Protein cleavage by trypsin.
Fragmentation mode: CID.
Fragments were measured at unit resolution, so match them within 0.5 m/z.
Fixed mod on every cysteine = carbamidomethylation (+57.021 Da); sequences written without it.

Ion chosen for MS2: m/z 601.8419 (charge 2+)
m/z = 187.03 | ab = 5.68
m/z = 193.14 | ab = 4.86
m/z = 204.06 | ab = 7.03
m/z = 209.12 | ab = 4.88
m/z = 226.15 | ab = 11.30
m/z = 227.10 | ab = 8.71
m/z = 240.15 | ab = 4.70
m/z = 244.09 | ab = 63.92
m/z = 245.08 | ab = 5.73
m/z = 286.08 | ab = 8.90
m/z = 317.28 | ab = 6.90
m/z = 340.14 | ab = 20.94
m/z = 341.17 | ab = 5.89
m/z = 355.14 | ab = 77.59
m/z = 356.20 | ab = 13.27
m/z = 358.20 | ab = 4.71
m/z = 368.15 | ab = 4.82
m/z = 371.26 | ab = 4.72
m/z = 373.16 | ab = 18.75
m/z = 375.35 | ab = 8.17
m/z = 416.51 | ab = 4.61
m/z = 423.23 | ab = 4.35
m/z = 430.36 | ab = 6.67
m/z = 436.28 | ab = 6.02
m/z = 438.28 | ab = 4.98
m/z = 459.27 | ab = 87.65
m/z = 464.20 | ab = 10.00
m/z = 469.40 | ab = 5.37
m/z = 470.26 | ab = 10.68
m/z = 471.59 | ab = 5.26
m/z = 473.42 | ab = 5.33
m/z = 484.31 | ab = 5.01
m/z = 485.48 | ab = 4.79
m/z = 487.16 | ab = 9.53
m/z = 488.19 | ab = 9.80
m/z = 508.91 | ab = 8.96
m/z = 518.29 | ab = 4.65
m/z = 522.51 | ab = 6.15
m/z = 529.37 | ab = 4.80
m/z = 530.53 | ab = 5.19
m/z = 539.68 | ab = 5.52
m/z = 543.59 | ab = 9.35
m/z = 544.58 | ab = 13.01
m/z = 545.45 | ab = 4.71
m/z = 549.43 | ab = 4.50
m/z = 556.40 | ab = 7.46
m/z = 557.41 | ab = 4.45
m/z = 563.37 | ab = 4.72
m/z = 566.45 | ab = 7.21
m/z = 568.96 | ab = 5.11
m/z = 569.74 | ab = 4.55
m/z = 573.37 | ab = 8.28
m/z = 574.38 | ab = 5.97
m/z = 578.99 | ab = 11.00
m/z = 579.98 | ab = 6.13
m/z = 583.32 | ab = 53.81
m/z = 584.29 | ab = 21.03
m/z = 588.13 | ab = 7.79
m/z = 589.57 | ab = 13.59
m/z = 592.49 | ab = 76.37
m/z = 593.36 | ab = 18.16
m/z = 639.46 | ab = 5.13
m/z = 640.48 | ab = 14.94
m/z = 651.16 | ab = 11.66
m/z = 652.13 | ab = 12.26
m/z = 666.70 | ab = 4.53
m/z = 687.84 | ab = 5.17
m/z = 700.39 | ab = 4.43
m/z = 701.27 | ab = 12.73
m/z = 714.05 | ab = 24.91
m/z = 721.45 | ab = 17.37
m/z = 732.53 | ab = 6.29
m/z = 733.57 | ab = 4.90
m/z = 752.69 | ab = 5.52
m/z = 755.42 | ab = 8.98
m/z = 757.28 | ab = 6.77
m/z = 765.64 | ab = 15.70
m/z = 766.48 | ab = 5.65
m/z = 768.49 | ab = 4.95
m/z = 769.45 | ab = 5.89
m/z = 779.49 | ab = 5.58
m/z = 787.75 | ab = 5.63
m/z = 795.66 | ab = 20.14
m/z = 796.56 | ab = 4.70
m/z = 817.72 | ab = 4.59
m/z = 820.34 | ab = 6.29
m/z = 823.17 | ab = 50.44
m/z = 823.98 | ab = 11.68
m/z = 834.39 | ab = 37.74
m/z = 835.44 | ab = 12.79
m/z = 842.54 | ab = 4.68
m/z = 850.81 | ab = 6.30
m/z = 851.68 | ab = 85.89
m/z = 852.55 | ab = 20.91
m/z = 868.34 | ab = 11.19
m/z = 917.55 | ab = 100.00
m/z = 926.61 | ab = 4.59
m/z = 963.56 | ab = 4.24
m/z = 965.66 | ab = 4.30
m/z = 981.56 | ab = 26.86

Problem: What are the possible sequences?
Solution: EGVPVQYIIGK
How sure: secure

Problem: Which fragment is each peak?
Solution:
917.55  y8
459.27  y8^2
355.14  a4
592.49  precursor-H2O^2
981.56  b9-H2O
721.45  y6
868.34  b8-H2O
464.20  b5-H2O
755.42  b7-H2O
508.91  y9^2
286.08  b3
204.06  y2
317.28  y3
430.36  y4